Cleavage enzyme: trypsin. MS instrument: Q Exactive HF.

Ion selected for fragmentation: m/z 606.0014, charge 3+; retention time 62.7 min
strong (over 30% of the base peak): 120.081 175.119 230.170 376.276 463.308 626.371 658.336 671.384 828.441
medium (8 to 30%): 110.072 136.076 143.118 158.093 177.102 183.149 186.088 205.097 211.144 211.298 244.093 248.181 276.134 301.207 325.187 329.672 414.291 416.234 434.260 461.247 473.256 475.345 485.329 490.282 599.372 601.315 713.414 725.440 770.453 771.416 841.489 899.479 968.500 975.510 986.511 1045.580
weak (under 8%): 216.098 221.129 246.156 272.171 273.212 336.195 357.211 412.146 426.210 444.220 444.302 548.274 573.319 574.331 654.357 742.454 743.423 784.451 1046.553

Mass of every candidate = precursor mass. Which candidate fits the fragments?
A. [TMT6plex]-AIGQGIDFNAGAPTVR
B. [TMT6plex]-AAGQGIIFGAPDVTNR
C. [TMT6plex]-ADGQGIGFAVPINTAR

(C)
b and y ion matches: 7 for A, 2 for B and 18 for C.

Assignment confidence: firm, 99%
Annotated peaks: 120.081: immonium F, 158.093: y1-NH3, 175.119: y1, 177.102: internal-GF-CO, 183.149: internal-PI-CO, 186.088: internal-GQ, 205.097: internal-GF, 211.144: internal-PI, 216.098: internal-NT, 230.170: whole tag, 246.156: y2, 273.212: a1, 276.134: internal-GFA, 301.207: b1, 325.187: internal-PIN, 336.195: y6^2+, 416.234: b2, 444.220: y4-NH3, 461.247: y4, 473.256: b3, 573.319: a4, 574.331: y5, 601.315: b4, 654.357: y6-NH3, 658.336: b5, 671.384: y6, 743.423: a6, 770.453: y7, 771.416: b6, 828.441: b7, 841.489: y8, 975.510: b8, 1045.580: y10, 1046.553: b9